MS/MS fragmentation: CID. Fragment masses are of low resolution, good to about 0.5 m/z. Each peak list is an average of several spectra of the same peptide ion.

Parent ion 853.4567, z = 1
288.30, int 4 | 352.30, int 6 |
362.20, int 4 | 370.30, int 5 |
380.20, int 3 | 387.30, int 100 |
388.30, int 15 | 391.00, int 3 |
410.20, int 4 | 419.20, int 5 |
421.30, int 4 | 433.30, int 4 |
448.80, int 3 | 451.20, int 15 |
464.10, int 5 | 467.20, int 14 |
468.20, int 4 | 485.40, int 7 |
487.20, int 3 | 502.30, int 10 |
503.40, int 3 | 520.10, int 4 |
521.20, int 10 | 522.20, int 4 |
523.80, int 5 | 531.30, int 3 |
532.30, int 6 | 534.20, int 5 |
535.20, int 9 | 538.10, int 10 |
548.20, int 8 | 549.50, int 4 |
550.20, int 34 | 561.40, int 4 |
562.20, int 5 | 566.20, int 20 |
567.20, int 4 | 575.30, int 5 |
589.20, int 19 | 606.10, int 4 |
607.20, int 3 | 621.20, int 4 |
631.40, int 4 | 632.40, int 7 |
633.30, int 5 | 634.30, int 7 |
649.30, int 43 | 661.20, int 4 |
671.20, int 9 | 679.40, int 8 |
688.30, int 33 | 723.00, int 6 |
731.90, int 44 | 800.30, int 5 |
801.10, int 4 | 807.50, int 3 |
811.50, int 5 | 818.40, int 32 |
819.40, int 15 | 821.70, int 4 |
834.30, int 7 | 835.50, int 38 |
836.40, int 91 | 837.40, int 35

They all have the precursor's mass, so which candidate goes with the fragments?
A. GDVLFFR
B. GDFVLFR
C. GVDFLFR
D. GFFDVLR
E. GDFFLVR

D: GFFDVLR.

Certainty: 99%
Fragment annotation: {"387.30": "y3", "502.30": "y4", "649.30": "y5", "467.20": "b4", "566.20": "b5", "835.50": "precursor-H2O", "836.40": "precursor-NH3", "388.30": "y3 iso1", "468.20": "b4 iso1", "503.40": "y4 iso1", "567.20": "b5 iso1"}